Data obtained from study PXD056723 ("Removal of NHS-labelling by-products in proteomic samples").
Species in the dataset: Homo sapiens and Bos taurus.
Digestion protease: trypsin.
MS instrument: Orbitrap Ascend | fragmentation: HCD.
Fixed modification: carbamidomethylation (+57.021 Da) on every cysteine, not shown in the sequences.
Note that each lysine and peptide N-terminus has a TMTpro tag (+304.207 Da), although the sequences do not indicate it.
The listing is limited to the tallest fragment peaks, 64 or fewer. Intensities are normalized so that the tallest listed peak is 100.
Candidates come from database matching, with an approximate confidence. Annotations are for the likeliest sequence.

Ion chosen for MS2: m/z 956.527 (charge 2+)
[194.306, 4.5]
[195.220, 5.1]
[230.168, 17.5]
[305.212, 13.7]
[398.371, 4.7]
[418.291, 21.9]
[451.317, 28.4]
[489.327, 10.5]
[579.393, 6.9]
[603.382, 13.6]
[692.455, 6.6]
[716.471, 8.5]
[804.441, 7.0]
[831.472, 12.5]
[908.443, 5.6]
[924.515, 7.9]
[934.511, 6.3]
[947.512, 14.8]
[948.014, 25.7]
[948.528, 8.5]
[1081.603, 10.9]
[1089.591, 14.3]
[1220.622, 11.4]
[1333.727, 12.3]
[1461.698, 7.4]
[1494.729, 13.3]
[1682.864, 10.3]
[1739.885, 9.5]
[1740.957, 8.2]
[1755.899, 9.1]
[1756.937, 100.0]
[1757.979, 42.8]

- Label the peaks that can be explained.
  y1 +K 451.317 | y2 +Q 579.393 | y3 +L 692.455 | y6 +EEM 1081.603 | b1 +L 418.291 | b2 +A 489.327 | b3 +N 603.382 | b4 +I 716.471 | b7 +DEE 1089.591 | b8 +M 1220.622 | b9 +L 1333.727 | p-NH3 2+ 948.014

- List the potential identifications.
  LANIDEEMLQK, high